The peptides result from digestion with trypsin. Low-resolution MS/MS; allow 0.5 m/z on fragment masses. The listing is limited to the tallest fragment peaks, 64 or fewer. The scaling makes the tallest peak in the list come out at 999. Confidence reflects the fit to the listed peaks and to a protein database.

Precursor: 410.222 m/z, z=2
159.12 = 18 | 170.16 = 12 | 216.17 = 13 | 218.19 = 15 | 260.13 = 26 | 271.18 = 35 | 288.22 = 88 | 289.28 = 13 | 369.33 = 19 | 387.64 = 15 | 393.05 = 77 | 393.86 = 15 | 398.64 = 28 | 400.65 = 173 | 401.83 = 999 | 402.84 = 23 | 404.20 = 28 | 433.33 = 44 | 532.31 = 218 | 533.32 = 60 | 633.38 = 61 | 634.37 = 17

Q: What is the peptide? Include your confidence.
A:
  WTVSQAK (confidence 98%)

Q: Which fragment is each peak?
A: 218.19: y2+, 260.13: a2+, 271.18: b2-NH3+, 288.22: b2+, 433.33: y4+, 532.31: y5+, 533.32: y5+ M+1, 633.38: y6+, 634.37: y6+ M+1

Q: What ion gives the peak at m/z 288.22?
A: m/z 288.22 is identified as b2+, representing the first 2 residues (WT), charge 1+.

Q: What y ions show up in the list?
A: y2, y4, y5 and y6.

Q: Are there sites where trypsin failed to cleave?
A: Count: 0.

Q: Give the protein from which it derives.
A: Calnexin (A0A8W8L8I4), residues 126 to 132; it is shared, with other genes numbering 8.